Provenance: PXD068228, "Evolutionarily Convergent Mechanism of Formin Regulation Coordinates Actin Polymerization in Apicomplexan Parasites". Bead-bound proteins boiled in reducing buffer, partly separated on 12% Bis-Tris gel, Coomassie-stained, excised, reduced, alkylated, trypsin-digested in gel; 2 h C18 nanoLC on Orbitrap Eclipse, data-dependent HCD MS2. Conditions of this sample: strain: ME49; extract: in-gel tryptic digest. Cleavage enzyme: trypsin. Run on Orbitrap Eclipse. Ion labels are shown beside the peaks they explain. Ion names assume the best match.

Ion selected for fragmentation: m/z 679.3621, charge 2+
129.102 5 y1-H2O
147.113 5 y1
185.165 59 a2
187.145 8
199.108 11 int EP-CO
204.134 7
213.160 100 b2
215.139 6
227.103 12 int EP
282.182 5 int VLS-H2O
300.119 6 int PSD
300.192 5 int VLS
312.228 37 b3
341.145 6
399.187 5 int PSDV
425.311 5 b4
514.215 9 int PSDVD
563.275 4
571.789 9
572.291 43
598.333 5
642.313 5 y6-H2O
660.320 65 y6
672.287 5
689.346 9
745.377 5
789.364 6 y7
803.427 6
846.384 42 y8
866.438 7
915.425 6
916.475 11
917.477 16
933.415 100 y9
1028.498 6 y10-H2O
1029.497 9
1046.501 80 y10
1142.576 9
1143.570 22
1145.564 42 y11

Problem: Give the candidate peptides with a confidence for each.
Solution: {"VLVLSGEPSDVDK": 0.99}

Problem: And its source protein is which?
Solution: K Homology domain-containing protein (TGME49_241170, S8FAG1), residues 752 to 764.